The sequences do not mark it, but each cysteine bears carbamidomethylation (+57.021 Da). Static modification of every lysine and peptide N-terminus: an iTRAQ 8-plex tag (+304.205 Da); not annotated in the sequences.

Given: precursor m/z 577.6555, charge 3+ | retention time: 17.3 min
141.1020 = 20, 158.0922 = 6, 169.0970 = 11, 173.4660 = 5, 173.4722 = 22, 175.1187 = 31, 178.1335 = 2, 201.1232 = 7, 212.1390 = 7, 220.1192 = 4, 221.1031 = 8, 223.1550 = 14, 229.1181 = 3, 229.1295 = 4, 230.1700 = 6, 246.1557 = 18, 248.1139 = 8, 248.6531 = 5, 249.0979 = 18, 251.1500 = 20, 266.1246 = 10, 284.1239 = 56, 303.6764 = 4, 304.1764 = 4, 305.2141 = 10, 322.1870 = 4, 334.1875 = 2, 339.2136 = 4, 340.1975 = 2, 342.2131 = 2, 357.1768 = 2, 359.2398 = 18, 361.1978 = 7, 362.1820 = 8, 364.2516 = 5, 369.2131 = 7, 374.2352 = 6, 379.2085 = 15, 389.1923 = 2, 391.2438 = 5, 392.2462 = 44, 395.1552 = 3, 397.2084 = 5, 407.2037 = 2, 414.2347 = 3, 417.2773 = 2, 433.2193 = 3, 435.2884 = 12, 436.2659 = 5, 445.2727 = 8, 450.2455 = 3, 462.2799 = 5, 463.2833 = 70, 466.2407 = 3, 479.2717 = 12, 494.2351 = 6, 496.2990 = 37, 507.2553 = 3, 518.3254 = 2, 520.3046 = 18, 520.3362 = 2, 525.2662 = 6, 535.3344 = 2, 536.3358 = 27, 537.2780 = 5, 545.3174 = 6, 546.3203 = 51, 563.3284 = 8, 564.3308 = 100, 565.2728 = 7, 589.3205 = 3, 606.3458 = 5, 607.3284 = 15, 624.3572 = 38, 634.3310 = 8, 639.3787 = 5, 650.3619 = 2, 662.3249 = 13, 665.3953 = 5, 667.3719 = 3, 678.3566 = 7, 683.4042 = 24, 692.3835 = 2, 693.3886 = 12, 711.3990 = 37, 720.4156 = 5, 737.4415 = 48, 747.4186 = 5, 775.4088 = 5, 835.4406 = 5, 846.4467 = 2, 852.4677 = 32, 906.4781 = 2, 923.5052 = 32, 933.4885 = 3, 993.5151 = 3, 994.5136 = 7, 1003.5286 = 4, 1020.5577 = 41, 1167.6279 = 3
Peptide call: SATFPADIQHLAR
Confidence: almost certain
Modified residues: only the fixed ones
Chemical formula: C70[13C]7H123N22[15N]O22
Error: +1.6 ppm
Intensity explained: 78%
From protein: ATP-dependent RNA helicase DED1 (DED1, P06634)
Location: 341-353
Protein's organism: Saccharomyces cerevisiae
Observed mass: 1729.945 Da
Peak identities:
int PA-CO	141.10
y_1-NH3	158.09
int PA	169.10
y_1	175.12
int DI-CO	201.12
int HL-CO	223.16
int DI	229.12
y_2-NH3	229.13
y_2	246.16
y_4++	248.65
int HL	251.15
int QH	266.12
int PAD	284.12
whole tag	305.21
int HLA	322.19
y_3-NH3	342.21
int DIQ	357.18
y_3	359.24
a_1	364.25
int IQH	379.21
b_1	392.25
int PADI	397.21
a_2	435.29
b_2-H2O	445.27
int QHLA	450.25
b_2	463.28
y_4-NH3	479.27
int DIQH	494.24
y_4	496.30
int PADIQ	525.27
a_3	536.34
b_3-H2O	546.32
b_3	564.33
y_5-NH3	607.33
y_5	624.36
int PADIQH	662.32
a_4	683.40
b_4-H2O	693.39
b_4	711.40
y_6-NH3	720.42
y_6	737.44
y_7-NH3	835.44
y_7	852.47
y_8-NH3	906.48
y_8	923.51
b_7	994.51
y_9-NH3	1003.53
y_9	1020.56
y_10	1167.63

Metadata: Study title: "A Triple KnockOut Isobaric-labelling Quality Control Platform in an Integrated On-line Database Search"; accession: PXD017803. Source organism: Saccharomyces cerevisiae. Protease for the digest: trypsin. The peptide ions were fragmented by HCD.